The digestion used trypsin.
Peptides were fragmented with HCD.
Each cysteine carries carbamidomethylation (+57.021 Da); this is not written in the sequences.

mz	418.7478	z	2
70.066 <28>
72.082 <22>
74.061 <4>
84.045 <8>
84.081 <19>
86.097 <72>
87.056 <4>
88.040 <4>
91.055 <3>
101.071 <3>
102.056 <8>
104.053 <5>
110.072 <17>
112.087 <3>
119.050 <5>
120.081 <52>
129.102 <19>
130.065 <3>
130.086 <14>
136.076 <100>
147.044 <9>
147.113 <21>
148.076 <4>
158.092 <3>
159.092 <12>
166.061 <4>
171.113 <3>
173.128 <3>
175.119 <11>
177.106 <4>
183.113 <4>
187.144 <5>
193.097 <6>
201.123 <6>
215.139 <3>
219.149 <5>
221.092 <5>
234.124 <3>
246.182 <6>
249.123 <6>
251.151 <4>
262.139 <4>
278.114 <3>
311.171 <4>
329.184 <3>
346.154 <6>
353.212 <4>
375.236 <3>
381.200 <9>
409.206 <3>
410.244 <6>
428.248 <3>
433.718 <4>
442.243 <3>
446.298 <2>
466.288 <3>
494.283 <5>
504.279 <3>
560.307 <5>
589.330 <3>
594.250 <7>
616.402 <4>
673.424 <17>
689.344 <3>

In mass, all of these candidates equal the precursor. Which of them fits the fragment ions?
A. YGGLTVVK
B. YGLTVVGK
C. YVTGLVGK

A, peptide YGGLTVVK.

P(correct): 99%
Assigned peaks:
| m/z | ion |
|---|---|
| 72.082 | imm(V) |
| 74.061 | imm(T) |
| 84.081 | imm(K-NH3) |
| 86.097 | imm(L/I) |
| 129.102 | y1-H2O |
| 130.086 | y1-NH3 |
| 136.076 | imm(Y) |
| 147.113 | y1 |
| 171.113 | internal GL |
| 173.128 | internal TV-CO |
| 183.113 | internal TV-H2O |
| 193.097 | a2 |
| 201.123 | internal TV |
| 215.139 | y4-NH3++ |
| 221.092 | b2 |
| 246.182 | y2 |
| 278.114 | b3 |
| 329.184 | internal GGLT |
| 446.298 | y4 |
| 616.402 | y6 |
| 673.424 | y7 |